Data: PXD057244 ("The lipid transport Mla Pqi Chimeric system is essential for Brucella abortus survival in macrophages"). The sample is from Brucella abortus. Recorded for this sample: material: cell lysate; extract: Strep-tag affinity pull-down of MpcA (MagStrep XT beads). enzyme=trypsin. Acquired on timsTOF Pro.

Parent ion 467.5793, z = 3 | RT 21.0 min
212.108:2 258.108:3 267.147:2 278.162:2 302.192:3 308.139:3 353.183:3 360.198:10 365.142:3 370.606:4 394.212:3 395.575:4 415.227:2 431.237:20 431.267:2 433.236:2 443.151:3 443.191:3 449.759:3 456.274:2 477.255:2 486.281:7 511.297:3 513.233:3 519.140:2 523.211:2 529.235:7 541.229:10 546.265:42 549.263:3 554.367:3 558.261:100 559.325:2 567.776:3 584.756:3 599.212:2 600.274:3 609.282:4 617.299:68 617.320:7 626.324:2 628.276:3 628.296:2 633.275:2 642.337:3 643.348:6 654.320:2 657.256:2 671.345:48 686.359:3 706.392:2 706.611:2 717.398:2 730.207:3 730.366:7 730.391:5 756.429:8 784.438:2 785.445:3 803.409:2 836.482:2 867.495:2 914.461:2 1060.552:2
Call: RQASDIIADAANR
Assignment confidence: 99%
Not ruled out: none
Molecular formula: C56H97N21O21
Monoisotopic mass: 1399.7168 Da
Precursor error: -0.5 ppm
Intensity explained: 69%
Protein match: Small ribosomal subunit protein uS2 (rpsB, Q57CX7)
Residues: 76-88
Precursor neutral mass: 1399.716 Da
Peaks accounted for: {"internal ADA": 258.108, "y3": 360.198, "y4": 431.237, "y5-NH3": 529.235, "b5-NH3": 541.229, "y5": 546.265, "b5": 558.261, "y6-NH3": 600.274, "y6": 617.299, "a6": 643.348, "b6-NH3": 654.320, "b6": 671.345, "y7": 730.391, "b7": 784.438}